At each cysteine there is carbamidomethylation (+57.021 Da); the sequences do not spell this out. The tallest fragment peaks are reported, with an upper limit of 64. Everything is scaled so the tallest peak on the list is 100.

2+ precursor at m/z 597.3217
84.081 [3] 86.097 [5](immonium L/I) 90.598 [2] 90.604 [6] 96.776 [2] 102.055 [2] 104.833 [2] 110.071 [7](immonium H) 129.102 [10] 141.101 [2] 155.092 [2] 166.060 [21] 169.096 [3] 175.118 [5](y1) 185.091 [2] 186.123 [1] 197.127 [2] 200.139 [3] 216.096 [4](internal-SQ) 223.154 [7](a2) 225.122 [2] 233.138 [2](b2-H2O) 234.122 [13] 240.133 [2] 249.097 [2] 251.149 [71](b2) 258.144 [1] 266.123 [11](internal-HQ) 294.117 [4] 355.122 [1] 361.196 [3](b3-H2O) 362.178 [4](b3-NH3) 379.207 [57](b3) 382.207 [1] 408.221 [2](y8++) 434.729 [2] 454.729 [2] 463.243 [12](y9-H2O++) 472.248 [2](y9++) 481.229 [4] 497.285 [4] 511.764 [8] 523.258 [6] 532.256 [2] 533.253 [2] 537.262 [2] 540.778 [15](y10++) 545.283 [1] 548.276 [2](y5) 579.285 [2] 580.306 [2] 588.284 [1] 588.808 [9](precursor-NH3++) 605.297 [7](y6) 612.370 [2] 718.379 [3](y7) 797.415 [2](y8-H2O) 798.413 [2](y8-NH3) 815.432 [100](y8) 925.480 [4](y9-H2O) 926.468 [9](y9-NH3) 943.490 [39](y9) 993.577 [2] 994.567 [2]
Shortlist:
* IHQPLGGTSQR, probability 0.99
Formula: C50H84N18O16 | Calculated monoisotopic mass: 1192.6313 Da | Share of listed intensity explained: 74% | Bond coverage: 7 of 10 | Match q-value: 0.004 | Observed mass: 1192.629 Da | Peptide ends: one end was not made by the enzyme | Order taken from the database: G7-Q10

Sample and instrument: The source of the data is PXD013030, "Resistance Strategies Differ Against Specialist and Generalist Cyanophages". Experimental condition: organism: Synechococcus; treatment: cyanophage infection. The enzyme used for digestion was trypsin. Spectra were acquired by HCD fragmentation; the instrument was Q Exactive.